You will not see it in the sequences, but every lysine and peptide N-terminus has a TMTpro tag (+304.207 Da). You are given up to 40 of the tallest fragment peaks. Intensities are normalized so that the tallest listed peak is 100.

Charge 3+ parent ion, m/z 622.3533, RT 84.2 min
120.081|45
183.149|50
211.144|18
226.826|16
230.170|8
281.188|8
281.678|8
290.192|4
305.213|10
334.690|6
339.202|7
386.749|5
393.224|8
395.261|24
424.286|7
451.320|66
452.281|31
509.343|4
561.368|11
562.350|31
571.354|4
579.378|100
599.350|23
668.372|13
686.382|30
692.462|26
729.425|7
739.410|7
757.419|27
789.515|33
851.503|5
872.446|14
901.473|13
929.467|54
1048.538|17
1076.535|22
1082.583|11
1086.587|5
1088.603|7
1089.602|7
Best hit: FFSAN[Deamidated]GFPIQK
Est. probability: 99%
Theoretical neutral mass: 1864.0380 Da
Matched intensity: 89%
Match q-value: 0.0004
Organism: Bdellovibrio bacteriovorus
Residues the ladder does not order: none
Identified fragments: immonium F at 120.081 | internal-PI-CO at 183.149 | internal-PI at 211.144 | y(2)-NH3++ at 281.678 | y(2)++ at 290.192 | whole tag at 305.213 | internal-PIQ at 339.202 | y(4)-NH3++ at 386.749 | y(4)++ at 395.261 | a(1) at 424.286 | y(1) at 451.320 | b(1) at 452.281 | y(2)-H2O at 561.368 | y(2)-NH3 at 562.350 | a(2) at 571.354 | y(2) at 579.378 | b(2) at 599.350 | b(3)-H2O at 668.372 | b(3) at 686.382 | y(3) at 692.462 | a(4) at 729.425 | b(4)-H2O at 739.410 | b(4) at 757.419 | y(4) at 789.515 | b(5) at 872.446 | a(6) at 901.473 | b(6) at 929.467 | a(7) at 1048.538 | b(7) at 1076.535

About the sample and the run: Digestion enzyme: trypsin. The data come from Orbitrap Fusion Lumos.